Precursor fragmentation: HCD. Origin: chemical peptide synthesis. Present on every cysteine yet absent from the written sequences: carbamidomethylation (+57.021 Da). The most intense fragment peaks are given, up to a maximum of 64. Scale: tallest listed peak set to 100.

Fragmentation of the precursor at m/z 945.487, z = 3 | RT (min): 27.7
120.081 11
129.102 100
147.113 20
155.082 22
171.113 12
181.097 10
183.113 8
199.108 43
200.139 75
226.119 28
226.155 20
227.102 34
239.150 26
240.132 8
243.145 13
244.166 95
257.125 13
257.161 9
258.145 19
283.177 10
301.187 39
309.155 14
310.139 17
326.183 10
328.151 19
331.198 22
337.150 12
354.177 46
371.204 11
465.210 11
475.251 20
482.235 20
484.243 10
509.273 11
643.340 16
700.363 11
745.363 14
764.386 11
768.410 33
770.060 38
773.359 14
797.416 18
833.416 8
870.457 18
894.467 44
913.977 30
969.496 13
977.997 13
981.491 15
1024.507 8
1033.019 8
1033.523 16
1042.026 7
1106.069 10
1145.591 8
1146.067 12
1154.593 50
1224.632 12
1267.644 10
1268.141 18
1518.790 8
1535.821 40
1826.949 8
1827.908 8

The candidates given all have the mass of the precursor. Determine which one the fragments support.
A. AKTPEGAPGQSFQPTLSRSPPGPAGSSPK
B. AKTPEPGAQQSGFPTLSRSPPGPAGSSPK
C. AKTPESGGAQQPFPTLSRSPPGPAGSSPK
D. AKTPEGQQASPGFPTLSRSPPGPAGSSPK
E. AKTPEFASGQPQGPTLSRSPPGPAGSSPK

Choice B, AKTPEPGAQQSGFPTLSRSPPGPAGSSPK. Series b and y, matched ions: 18 for A, 22 for B, 16 for C, 17 for D and 16 for E.

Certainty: confident, 99%
Matched peaks:
  147.113 y1
  244.166 y2
  331.198 y3
  475.251 y5
  643.340 y7
  700.363 y8
  797.416 y9
  894.467 y10
  981.491 y11
  1224.632 y13
  1535.821 y16
  768.410 y16^2
  870.457 y18^2
  1826.949 y19
  913.977 y19^2
  977.997 y20^2
  1042.026 y21^2
  1106.069 y23^2
  1154.593 y24^2
  1267.644 y26^2
  200.139 b2
  301.187 b3
  129.102 y1-H2O
  226.155 y2-H2O
  1518.790 y16-NH3
  969.496 y20-NH3^2
  1033.019 y21-H2O^2
  1033.523 y21-NH3^2
  1145.591 y24-H2O^2
  1146.067 y24-NH3^2
  183.113 b2-NH3
  283.177 b3-H2O
  509.273 b5-H2O
  155.082 internal-PG
  171.113 internal-TP-CO
  181.097 internal-TP-H2O
  199.108 internal-TP
  226.119 internal-PGA
  227.102 internal-PE
  257.125 internal-QQ
  310.139 internal-TPE-H2O
  328.151 internal-TPE
  354.177 internal-PGAQ
  482.235 internal-PGAQQ
  120.081 imm. F
  1268.141 y26^2 isotope